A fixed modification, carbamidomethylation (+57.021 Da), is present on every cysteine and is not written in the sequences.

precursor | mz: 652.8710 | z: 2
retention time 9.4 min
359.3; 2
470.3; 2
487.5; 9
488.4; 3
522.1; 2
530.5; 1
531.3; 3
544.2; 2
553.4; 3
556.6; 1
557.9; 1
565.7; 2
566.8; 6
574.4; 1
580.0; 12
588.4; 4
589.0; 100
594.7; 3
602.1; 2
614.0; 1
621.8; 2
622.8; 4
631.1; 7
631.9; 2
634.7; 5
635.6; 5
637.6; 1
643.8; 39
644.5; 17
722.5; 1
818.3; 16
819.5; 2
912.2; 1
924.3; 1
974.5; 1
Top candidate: TGSLSRTDRIAK
Reliability: secure
Modified residues: none
Calculated mass: 1303.7208 Da
Precursor error: +5.1 ppm
Share of listed intensity explained: 29%
Bond coverage: 3 of 11
Species: Trichococcus patagoniensis
Observed mass: 1303.727 Da
Annotation: b4 at 359.3; b8 at 818.3; b11²⁺ at 580.0; y4 or b9²⁺ at 487.5; precursor-H2O²⁺ at 643.8

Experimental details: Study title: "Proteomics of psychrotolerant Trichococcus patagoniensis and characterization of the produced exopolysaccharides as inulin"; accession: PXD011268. The biological source of the sample is Trichococcus patagoniensis. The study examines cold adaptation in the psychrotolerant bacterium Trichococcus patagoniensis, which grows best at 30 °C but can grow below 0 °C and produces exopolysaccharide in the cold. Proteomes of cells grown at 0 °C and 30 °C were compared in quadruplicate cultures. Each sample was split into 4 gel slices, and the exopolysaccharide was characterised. The sample: strain: DSM 18806T; material: cells; treatment: growth at 0 °C; extract: French press lysate, in-gel tryptic digest; fraction: gel slice b. Cleavage enzyme: trypsin. The mass spectrometer used was LTQ Orbitrap, with CID as the fragmentation method. The fragment scans are low resolution (about ±0.5 m/z).